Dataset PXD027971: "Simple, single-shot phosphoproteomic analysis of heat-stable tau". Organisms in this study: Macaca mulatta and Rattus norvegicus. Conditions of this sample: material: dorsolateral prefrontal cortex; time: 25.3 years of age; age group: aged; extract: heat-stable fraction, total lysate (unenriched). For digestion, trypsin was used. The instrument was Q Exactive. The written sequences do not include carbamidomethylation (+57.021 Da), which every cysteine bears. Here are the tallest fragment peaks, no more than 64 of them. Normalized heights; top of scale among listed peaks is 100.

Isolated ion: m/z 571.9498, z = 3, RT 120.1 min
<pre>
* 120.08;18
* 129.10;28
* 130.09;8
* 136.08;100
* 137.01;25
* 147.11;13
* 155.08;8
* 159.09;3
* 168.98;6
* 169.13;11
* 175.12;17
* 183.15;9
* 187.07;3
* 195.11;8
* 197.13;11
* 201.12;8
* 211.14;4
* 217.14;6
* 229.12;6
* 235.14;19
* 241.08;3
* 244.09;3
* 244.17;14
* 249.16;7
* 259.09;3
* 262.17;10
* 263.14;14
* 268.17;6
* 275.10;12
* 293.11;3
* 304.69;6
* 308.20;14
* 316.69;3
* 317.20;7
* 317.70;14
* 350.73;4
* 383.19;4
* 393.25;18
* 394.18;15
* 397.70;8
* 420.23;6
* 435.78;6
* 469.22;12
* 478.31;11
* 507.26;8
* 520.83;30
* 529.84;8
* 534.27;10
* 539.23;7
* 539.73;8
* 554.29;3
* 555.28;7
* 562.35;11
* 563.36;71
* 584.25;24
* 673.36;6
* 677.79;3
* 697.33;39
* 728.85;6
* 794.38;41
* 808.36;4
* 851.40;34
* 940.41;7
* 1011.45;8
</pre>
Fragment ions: y1 +K = 147.11 | y3 +CI = 420.23 | y4 +N = 534.27 | y5 +Y = 697.33 | y7 +DQ = 940.41 | y8 +A = 1011.45 | b2 +YV = 263.14 | b3 +M = 394.18 | b4 +L = 507.26 | y1-H2O = 129.10 | y1-NH3 = 130.09 | y6-NH3 = 808.36 | a2 = 235.14 | int. PVA = 268.17 | int. PVAD = 383.19 | imm(Y) = 136.08
Rank 1: YVMLPVADQYNCIK (99%)
Molecular formula: C77H120N18O22S2 | Precursor mass error: +0.6 ppm | Matched intensity: 34% | Cleavages seen: 9 of 13 | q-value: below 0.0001 | Measured neutral mass: 1712.828 Da | Order taken from the database: Y1-V2, P5-V6, D8-Q9, C12-I13